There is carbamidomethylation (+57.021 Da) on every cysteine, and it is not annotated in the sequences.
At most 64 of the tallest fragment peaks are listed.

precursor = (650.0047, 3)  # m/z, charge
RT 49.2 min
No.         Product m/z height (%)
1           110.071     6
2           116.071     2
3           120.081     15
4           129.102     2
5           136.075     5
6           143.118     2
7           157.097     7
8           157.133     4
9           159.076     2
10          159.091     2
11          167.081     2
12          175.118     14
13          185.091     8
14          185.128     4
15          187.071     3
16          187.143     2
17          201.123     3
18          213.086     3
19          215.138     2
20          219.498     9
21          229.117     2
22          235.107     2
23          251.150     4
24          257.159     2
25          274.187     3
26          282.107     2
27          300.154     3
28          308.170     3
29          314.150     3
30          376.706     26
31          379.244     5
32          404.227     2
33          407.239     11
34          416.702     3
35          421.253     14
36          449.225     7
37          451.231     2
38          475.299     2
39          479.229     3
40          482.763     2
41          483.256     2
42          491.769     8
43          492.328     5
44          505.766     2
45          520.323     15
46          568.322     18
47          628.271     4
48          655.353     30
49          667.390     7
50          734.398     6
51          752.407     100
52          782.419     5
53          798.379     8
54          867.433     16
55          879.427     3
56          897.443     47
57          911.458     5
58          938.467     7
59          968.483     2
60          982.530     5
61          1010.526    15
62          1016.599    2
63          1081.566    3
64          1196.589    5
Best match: VGLHLFDDLADPSFFVR - 0.99
Molecular formula: C92H134N22O25; Share of listed intensity explained: 87%; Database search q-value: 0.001
Assigned peaks: [(752.407, "y6"), (897.443, "b8"), (655.353, "y5"), (376.706, "y6++"), (568.322, "y4"), (867.433, "y7"), (120.081, "immonium F"), (1010.526, "b9"), (520.323, "b5"), (421.253, "y3"), (175.118, "y1"), (407.239, "b4"), (185.091, "internal PS"), (157.097, "b2"), (449.225, "b8++"), (667.390, "b6"), (938.467, "y8"), (734.398, "y6-H2O"), (110.071, "immonium H"), (782.419, "b7"), (1196.589, "b11"), (379.244, "a4"), (982.530, "a9"), (492.328, "a5"), (185.128, "internal LA"), (251.150, "internal LH"), (157.133, "internal LA-CO"), (479.229, "internal PSFF"), (1081.566, "b10"), (201.123, "internal DL-CO"), (274.187, "y2"), (187.071, "internal AD"), (300.154, "internal DLA"), (308.170, "internal GLH"), (879.427, "b8-H2O"), (213.086, "internal DP"), (129.102, "a2"), (159.076, "internal AD-CO"), (235.107, "internal SF"), (404.227, "y3-NH3"), (257.159, "y2-NH3"), (229.117, "internal DL"), (505.766, "b9++"), (167.081, "internal PS-H2O")]

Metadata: Conditions of this sample: organism: Homo sapiens; material: ancient dental calculus; protein fraction: insoluble (GuHCl). Peptides were produced with trypsin as the protease.